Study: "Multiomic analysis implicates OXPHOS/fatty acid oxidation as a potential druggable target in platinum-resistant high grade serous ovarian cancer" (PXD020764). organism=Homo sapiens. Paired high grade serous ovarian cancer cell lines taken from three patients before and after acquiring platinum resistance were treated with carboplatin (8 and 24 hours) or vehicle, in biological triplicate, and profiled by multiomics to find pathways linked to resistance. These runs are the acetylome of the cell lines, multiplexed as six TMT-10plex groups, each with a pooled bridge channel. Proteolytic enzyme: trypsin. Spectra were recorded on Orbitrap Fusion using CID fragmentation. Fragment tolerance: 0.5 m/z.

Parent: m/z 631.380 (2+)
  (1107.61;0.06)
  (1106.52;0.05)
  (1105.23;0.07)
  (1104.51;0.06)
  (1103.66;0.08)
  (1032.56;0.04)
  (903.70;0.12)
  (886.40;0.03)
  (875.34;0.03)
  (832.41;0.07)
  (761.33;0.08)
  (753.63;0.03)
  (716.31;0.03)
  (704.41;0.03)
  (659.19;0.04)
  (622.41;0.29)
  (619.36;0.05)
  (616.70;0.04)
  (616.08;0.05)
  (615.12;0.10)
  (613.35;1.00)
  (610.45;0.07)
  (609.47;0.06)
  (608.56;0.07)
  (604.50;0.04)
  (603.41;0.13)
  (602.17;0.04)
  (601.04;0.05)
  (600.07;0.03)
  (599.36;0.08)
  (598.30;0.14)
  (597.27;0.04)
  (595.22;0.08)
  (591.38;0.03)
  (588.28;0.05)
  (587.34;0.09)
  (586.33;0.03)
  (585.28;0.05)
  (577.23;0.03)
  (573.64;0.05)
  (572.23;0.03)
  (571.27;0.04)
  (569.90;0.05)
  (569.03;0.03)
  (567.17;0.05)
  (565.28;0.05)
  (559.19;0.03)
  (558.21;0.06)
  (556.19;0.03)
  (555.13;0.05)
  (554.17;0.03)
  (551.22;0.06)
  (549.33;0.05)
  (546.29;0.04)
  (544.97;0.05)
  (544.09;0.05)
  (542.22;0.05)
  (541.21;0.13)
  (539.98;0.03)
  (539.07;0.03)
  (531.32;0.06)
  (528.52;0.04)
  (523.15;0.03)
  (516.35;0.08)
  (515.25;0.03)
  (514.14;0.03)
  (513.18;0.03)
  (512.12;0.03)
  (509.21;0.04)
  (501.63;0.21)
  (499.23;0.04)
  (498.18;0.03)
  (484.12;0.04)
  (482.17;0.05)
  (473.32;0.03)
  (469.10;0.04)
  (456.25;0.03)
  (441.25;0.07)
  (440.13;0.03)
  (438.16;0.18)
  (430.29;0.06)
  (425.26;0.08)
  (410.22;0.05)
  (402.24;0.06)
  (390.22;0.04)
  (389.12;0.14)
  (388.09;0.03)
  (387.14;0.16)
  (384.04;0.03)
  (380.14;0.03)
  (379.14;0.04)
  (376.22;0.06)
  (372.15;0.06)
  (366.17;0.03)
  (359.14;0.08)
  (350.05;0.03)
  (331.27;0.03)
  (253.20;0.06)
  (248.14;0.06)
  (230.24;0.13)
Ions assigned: a_1 331.27, y_1 376.22, a_2 402.24, b_2 430.29, a_3 473.32, y_2 546.29, b_4 558.21, y_3 603.41, y_3 iso1 604.50, p-H2O++ 622.41, y_4 704.41, b_6 716.31, y_5 761.33, y_6 832.41, y_7 903.70
Matches:
1. (+229.16)-EAAGTGK(+42.01)K(+229.16) (prob. 99%)
Calculated mass: 1260.7443 Da | Bonds covered: 7 of 7 | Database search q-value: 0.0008 | Protein: Protein capicua homolog (CIC, Q96RK0) | Protein positions: 2232-2239 | Species: Homo sapiens | Order taken from the database: none